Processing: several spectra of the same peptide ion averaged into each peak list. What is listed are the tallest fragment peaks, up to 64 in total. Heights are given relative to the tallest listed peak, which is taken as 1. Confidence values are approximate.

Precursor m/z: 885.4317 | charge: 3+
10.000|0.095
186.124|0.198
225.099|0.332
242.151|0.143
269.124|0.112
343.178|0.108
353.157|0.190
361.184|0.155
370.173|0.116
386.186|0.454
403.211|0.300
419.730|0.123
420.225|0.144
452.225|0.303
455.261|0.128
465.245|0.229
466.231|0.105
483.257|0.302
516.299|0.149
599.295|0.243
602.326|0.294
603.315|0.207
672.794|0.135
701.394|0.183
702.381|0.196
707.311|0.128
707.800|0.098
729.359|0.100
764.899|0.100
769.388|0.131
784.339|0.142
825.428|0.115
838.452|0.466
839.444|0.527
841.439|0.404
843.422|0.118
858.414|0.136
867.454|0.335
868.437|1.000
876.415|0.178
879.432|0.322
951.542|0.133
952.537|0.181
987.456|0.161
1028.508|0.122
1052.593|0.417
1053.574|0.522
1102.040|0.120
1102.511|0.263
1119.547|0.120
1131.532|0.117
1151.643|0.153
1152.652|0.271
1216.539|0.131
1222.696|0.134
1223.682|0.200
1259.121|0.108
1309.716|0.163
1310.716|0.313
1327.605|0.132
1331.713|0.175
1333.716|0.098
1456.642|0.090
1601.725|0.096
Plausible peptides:
1. HSQVFSTAEDNQSAVTIHVLQ(deam)GER (prob. 0.98)
Modified residues: deamidation on Q21; Formula: C112H176N34O41; Calculated monoisotopic mass: 2653.2732 Da; Backbone bonds with an ion: 17 of 23; Protein: Chaperone protein DnaK (dnaK, P0A6Y8); Species: Escherichia coli
Fragment matches: 225.10 = b2; 343.18 = y3-H2O; 353.16 = b3; 361.18 = y3; 420.23 = y7++; 452.23 = b4; 599.30 = b5; 603.32 = y5; 672.79 = b12++; 702.38 = y6; 707.31 = b13-H2O++; 707.80 = b13-NH3++; 825.43 = y15-H2O++; 839.44 = y7; 858.41 = b8; 879.43 = prec-H2O+++; 952.54 = y8; 987.46 = b9; 1028.51 = y19++; 1053.57 = y9; 1102.04 = y20++; 1152.65 = y10; 1216.54 = b11; 1223.68 = y11; 1259.12 = y23++; 1310.72 = y12; 1601.73 = b15

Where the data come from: The biological source of the sample is Escherichia coli. The fragments were produced by HCD.